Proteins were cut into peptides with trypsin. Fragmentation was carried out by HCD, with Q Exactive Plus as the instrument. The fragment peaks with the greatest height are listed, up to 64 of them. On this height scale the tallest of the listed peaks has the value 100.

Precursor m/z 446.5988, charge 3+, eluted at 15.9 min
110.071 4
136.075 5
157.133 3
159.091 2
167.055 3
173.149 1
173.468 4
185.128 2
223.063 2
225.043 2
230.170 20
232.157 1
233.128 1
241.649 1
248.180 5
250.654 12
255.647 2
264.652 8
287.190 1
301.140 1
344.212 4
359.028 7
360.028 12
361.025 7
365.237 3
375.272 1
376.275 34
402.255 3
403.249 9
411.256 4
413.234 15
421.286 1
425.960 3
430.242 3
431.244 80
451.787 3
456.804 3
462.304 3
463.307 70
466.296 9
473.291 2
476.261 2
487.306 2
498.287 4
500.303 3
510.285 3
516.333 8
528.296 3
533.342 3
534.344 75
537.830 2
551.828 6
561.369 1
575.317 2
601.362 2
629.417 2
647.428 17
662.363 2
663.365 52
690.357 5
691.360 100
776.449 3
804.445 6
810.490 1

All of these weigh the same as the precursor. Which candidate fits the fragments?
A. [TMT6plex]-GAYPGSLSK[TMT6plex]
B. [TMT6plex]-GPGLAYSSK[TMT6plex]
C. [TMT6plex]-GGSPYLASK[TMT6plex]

Answer: C
Tally of matched b and y ions: 4 for A, 4 for B and 12 for C.

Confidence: 99%
Assignments:
136.075: Imm-Y
157.133: internal-LA-CO
185.128: internal-LA
230.170: cleaved tag
232.157: y2++
287.190: b1+
344.212: b2+
376.275: y1+
403.249: a3+
413.234: b3-H2O+
431.244: b3+
463.307: y2+
500.303: a4+
510.285: b4-H2O+
516.333: y3-H2O+
528.296: b4+
534.344: y3+
629.417: y4-H2O+
647.428: y4+
663.365: a5+
691.360: b5+
776.449: a6+
804.445: b6+
810.490: y5+